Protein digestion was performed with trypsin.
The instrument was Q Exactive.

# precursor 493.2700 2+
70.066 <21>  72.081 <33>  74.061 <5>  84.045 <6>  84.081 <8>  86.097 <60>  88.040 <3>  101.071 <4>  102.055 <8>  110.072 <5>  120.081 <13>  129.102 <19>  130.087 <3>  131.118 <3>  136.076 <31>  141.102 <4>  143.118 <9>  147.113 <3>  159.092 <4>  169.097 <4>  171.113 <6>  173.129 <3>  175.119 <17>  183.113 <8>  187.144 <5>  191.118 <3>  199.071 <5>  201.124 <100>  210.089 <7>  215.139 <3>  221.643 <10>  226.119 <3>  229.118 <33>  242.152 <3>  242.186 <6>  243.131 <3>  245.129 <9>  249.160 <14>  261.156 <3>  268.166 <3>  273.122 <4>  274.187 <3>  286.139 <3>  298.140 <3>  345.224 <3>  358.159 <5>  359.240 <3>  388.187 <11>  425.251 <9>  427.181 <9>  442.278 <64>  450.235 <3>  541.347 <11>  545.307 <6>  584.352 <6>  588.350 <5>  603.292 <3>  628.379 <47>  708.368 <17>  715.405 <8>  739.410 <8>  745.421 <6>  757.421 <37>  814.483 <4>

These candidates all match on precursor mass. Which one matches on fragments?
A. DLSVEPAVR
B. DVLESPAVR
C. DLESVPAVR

Answer C: DLESVPAVR. The b and y ions that match come to 7 for A, 5 for B and 10 for C.

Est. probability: 0.99
Peak labels:
| m/z | ion |
|---|---|
| 175.119 | y1 |
| 274.187 | y2 |
| 345.224 | y3 |
| 442.278 | y4 |
| 221.643 | y4^2 |
| 541.347 | y5 |
| 628.379 | y6 |
| 757.421 | y7 |
| 229.118 | b2 |
| 358.159 | b3 |
| 425.251 | y4-17 |
| 739.410 | y7-18 |
| 427.181 | b4-18 |
| 88.040 | a1 |
| 201.124 | a2 |
| 141.102 | internal PA-28 |
| 143.118 | internal AV-28 |
| 169.097 | internal PA |
| 171.113 | internal AV |
| 268.166 | internal VPA |
| 70.066 | imm(P) |
| 72.081 | imm(V) |
| 84.045 | imm(E-18) |
| 86.097 | imm(L/I) |
| 102.055 | imm(E) |